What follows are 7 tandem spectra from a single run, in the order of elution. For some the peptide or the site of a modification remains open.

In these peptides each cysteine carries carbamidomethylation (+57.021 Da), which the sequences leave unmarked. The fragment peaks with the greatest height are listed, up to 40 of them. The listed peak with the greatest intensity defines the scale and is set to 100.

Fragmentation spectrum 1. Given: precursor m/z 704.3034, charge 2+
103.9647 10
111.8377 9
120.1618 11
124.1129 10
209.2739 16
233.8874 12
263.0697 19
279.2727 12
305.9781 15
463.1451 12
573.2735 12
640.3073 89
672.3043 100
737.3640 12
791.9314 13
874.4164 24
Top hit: DM[Oxidation]AEAHKEAM[Oxidation]SR
How sure: probable, 90%
Peak labels: 737.3640 y6; 874.4164 y7 +H; 573.2735 y10++ +AEA; 263.0697 b2 +DM[Oxidation]; 463.1451 b4 +AE; 672.3043 parent-CH4SO++

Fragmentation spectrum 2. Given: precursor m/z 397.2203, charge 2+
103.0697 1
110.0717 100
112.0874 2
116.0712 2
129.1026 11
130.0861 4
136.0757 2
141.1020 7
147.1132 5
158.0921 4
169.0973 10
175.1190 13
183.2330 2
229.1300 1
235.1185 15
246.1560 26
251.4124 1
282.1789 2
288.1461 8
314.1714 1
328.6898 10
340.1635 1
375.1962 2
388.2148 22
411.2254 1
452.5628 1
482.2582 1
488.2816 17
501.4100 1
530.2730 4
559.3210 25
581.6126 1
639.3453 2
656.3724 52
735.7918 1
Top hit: HPALEAR
How sure: secure, 99%
Peak labels: 175.1190 y1 +R; 246.1560 y2 +A; 375.1962 y3 +E; 488.2816 y4 +L; 559.3210 y5 +A; 656.3724 y6 +P; 328.6898 y6++; 235.1185 b2 +HP; 158.0921 y1-NH3; 229.1300 y2-NH3; 639.3453 y6-NH3; 288.1461 b3-H2O; 530.2730 b5-H2O; 388.2148 parent-H2O++; 141.1020 internal-PA-CO; 169.0973 internal-PA; 282.1789 internal-PAL; 314.1714 internal-ALE; 411.2254 internal-PALE; 482.2582 internal-PALEA; 110.0717 imm. H; 112.0874 imm. R-NH3

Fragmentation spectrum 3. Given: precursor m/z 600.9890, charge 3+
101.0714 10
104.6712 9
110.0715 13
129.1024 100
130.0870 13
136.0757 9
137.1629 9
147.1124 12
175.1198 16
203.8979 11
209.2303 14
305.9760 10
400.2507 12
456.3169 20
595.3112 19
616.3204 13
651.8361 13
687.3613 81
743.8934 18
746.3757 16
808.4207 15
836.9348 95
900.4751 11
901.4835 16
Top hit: KGEIAASIATHMRPYR
How sure: probable, 90%
Peak labels: 175.1198 y1 +R; 616.3204 y10++; 651.8361 y11++ +A; 687.3613 y12++ +A; 743.8934 y13++ +I; 808.4207 y14++ +E; 836.9348 y15++ +G; 595.3112 parent-NH3+++; 110.0715 imm. H; 136.0757 imm. Y

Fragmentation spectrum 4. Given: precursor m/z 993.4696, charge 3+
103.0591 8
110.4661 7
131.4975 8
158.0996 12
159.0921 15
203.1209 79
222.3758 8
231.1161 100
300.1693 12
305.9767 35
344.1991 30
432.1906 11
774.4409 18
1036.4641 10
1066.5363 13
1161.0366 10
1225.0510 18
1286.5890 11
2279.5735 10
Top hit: MVIWGANAYVTDEDSM[Oxidation]IYEGIRDVSK
How sure: uncertain, 60%
Not ruled out: none of these, uncertain, 40%
Peak labels: 774.4409 y7; 1066.5363 y9 +YE; 1161.0366 y20++; 1225.0510 y22++ +GA; 231.1161 b2 +MV; 344.1991 b3 +I; 203.1209 a2; 300.1693 internal-IW; 159.0921 imm. W

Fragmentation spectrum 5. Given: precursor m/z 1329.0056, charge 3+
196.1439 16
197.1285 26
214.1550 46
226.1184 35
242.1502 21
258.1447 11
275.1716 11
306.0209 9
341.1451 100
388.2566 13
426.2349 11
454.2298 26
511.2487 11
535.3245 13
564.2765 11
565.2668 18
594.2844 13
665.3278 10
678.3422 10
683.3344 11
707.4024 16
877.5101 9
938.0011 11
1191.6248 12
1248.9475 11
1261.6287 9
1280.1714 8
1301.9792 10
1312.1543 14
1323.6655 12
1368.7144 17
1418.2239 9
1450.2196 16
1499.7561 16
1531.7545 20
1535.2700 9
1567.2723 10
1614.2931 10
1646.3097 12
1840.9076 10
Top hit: QLPQDLGTAYYLTSQAM[Oxidation]VDNLALRDGQEGITAFLQK
How sure: uncertain, 60%
Not ruled out: none of these, uncertain, 40%
Peak labels: 275.1716 y2 +QK; 388.2566 y3 +L; 535.3245 y4 +F; 707.4024 y6 +TA; 877.5101 y8 +GI; 1191.6248 y11 +GQE; 242.1502 b2 +QL; 258.1447 y2-NH3; 564.2765 b5-H2O; 565.2668 b5-NH3; 678.3422 b6-NH3; 214.1550 a2; 341.1451 internal-PQD; 454.2298 internal-LPQD; 511.2487 internal-PQDLG

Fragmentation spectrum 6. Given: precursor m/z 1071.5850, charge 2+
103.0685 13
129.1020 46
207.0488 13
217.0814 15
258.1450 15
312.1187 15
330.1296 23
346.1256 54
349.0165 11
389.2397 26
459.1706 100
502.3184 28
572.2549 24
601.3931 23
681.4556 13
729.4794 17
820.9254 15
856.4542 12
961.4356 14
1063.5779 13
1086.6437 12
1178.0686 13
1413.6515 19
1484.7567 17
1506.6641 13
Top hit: [Acetyl]-ASEELQKDLEEVKVLLEK
How sure: probable, 90%
Peak labels: 389.2397 y3 +LEK; 502.3184 y4 +L; 601.3931 y5 +V; 729.4794 y6 +K; 1086.6437 y9 +EEV; 330.1296 b3 +[Acetyl]-ASE; 459.1706 b4 +E; 572.2549 b5 +L; 1413.6515 b12; 820.9254 b14++ +KV; 129.1020 y1-H2O; 258.1450 y2-H2O; 312.1187 b3-H2O; 217.0814 internal-SE; 346.1256 internal-SEE

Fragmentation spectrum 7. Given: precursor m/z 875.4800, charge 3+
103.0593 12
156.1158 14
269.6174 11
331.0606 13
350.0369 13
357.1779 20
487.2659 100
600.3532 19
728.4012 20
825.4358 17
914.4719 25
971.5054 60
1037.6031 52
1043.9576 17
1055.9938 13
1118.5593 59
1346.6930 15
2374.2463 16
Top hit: SPVDAGKAVIVIQDIFGWQLPNTR
How sure: probable, 90%
Peak labels: 487.2659 y4; 600.3532 y5 +L; 728.4012 y6 +Q; 914.4719 y7 +W; 971.5054 y8 +G; 1118.5593 y9 +F; 1346.6930 y11 +DI; 825.4358 b9; 1037.6031 b11 +IV; 357.1779 internal-IQD

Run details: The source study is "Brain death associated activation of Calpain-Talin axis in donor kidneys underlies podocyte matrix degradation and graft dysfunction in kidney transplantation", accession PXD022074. Source organism: Homo sapiens. Experimental condition: run type: fraction series; material: kidney cortex biopsy, pooled; fraction: gel slice 18. Protease for the digest: trypsin. These spectra were measured on Q Exactive HF.